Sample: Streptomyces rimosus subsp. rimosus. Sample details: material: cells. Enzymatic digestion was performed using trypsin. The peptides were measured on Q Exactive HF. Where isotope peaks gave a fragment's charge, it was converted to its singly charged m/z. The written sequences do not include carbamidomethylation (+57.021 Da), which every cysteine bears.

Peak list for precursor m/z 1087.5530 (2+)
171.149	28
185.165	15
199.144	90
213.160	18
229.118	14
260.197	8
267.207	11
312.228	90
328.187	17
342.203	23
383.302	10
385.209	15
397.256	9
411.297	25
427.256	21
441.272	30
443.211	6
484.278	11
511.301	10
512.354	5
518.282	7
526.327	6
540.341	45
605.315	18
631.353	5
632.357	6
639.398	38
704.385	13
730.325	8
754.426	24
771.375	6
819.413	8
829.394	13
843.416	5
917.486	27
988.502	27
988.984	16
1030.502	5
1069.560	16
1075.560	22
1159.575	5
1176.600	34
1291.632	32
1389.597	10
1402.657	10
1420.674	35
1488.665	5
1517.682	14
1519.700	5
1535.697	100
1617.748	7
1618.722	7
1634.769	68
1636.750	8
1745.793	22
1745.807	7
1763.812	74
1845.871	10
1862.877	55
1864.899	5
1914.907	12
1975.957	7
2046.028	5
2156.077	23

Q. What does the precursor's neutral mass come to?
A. Take the m/z, subtract 1.00728, multiply what remains by 2, and you get 2173.091 Da.

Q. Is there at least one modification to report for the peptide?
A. The answer is no.

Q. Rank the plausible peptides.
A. VVIVEVDEDTSAYDKNHIK
Confidence: 99%

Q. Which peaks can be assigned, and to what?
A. 171.15: a2, 185.17: VI-CO internal, 199.14: b2, 213.16: VI internal, 229.12: VE internal, 260.20: y2, 312.23: b3, 328.19: VEV internal, 342.20: IVE internal, 383.30: a4, 397.26: y3, 411.30: b4, 441.27: VIVE internal, 443.21: VEVD internal, 511.30: y4, 540.34: b5, 917.49: y7, 1075.56: y9, 1159.58: y10-NH3, 1176.60: y10, 1291.63: y11, 1420.67: b13, 1535.70: b14, 1617.75: y14-NH3, 1634.77: y14, 1745.79: y15-H2O, 1763.81: y15, 1862.88: y16, 1914.91: b17, 1975.96: y17

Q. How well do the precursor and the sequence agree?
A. Expected m/z 1087.5524; deviation +0.5 ppm.